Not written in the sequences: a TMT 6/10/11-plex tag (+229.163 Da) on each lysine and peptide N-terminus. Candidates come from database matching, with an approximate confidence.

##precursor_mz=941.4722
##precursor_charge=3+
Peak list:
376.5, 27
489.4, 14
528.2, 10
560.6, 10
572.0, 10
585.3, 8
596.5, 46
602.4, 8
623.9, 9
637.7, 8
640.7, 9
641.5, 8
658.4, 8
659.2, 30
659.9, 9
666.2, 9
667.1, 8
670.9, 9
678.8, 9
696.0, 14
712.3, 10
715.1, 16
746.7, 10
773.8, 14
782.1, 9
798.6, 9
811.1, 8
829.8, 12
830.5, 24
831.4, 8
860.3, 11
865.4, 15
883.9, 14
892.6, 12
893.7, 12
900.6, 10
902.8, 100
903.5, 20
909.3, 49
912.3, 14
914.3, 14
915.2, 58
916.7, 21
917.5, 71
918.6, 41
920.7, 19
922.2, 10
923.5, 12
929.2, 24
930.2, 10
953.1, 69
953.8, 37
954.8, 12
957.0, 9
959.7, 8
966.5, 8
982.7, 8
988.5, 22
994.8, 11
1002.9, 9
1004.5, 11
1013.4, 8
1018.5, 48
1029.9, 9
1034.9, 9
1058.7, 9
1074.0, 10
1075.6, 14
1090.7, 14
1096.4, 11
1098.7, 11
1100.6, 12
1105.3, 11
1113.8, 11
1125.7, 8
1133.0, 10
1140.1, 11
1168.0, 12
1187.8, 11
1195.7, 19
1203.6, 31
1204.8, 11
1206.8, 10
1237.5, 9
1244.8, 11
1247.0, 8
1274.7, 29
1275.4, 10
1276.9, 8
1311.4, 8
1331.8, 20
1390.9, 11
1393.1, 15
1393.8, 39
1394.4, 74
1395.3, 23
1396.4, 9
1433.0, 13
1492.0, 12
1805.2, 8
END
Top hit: TQTVSNQSQAGTGSDLTSSM(+15.99)YGK
Confidence: almost certain
Molecular formula: C110[13C]8H194N30[15N]2O45S; Monoisotopic mass: 2821.3806 Da; Intensity explained: 31%; Backbone bonds with an ion: 13 of 22; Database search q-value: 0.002; Species: Drosophila melanogaster; Observed mass: 2821.395 Da; Residues the ladder does not order: Q2-Q7, G13-S14, D15-L16, S19-M20, G22-K23
Assignments: y3 596.5, b9²⁺ 602.4, y9²⁺ 623.9, b4-H2O 641.5, y11²⁺ 696.0, y5 830.5, y5 13C 831.4, b16²⁺ 902.8, y6 917.5, y6 13C 918.6, b7 988.5, y7 1018.5, b8 1075.6, b21²⁺ 1195.7, b9 1203.6, y22²⁺ 1247.0, b10 1274.7, b11 1331.8, y11 1390.9, b16 1805.2

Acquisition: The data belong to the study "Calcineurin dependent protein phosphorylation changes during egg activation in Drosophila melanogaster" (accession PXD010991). organism=Drosophila melanogaster. Sample conditions: material: mature oocytes and activated unfertilized eggs (mixed in TMT set); extract: global proteome (high-pH reversed-phase fractions combined); mixed conditions: control and calcineurin-perturbed germline, oocyte and activated egg. Digestion of the proteins employed trypsin. Instrument of acquisition: Orbitrap Fusion. The fragment scans are low resolution (about ±0.5 m/z).